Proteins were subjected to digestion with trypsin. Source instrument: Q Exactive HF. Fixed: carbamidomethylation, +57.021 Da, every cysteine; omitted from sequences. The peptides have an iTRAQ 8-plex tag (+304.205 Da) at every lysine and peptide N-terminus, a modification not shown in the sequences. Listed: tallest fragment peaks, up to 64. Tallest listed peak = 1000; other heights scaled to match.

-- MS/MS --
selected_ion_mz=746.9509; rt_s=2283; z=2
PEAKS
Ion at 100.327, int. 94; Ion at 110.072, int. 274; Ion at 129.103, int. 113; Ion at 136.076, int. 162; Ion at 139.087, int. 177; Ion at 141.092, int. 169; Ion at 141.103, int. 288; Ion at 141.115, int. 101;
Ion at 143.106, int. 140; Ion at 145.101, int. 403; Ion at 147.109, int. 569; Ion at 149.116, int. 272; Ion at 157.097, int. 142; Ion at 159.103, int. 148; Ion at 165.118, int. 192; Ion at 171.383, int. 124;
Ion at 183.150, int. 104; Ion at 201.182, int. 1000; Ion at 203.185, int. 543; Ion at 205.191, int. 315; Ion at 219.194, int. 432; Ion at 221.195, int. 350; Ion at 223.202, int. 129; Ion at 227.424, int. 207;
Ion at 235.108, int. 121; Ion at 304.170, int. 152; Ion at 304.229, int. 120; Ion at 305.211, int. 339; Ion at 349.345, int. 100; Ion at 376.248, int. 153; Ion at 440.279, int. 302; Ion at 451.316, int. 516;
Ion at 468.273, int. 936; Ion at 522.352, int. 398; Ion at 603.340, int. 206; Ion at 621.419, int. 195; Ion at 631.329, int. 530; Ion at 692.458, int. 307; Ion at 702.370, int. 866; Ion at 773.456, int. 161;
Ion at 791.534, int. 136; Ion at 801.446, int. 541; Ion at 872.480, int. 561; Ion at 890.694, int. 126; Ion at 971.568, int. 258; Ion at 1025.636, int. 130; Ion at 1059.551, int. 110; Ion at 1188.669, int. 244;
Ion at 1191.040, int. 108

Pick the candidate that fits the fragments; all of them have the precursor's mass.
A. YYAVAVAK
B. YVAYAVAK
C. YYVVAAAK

A
b and y ions matched: 12 for A, 9 for B and 6 for C.

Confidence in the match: confident
Labelled peaks:
m/z 136.076: Y immonium
m/z 235.108: YA internal
m/z 305.211: cleaved tag
m/z 440.279: a1
m/z 451.316: y1
m/z 468.273: b1
m/z 522.352: y2
m/z 603.340: a2
m/z 621.419: y3
m/z 631.329: b2
m/z 692.458: y4
m/z 702.370: b3
m/z 791.534: y5
m/z 801.446: b4
m/z 872.480: b5
m/z 971.568: b6
m/z 1025.636: y7